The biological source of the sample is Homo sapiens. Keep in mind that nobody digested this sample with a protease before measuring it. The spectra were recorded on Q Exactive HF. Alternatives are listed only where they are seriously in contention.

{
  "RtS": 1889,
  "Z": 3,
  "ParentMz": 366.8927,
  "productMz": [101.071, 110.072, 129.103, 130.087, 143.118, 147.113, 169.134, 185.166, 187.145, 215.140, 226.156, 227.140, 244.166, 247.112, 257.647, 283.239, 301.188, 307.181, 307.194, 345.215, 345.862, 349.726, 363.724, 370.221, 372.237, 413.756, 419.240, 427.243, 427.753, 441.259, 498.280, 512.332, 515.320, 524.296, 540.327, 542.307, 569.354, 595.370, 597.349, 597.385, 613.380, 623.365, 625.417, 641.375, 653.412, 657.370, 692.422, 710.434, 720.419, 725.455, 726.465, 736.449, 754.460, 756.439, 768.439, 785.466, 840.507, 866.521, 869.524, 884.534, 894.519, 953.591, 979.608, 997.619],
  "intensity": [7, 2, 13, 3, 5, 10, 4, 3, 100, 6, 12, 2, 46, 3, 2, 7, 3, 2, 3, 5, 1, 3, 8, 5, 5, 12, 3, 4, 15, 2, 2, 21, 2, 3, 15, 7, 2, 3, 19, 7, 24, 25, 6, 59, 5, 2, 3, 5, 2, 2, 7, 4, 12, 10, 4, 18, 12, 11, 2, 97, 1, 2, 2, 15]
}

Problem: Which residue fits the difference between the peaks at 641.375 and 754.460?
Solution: A gap of 113.085 fits leucine or isoleucine (L/I), residue mass 113.084.

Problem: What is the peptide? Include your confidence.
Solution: TIVNRGITPK (99%)

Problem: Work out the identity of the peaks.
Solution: 129.10: y_1-H2O, 130.09: y_1-NH3, 147.11: y_1, 187.15: a_2, 215.14: b_2, 226.16: y_2-H2O, 227.14: y_2-NH3, 244.17: y_2, 345.22: y_3, 370.22: int. VNR, 427.24: int. VNRG, 441.26: int. NRGI, 515.32: y_5, 613.38: a_6, 623.37: b_6-H2O, 641.38: b_6, 653.41: y_6-H2O, 726.47: a_7, 736.45: b_7-H2O, 754.46: b_7, 768.44: y_7-NH3, 785.47: y_7, 866.52: y_8-H2O, 884.53: y_8, 979.61: y_9-H2O, 997.62: y_9

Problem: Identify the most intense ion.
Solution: At m/z 187.145: a_2, corresponding to the first 2 residues (TI), charge 1+, minus CO.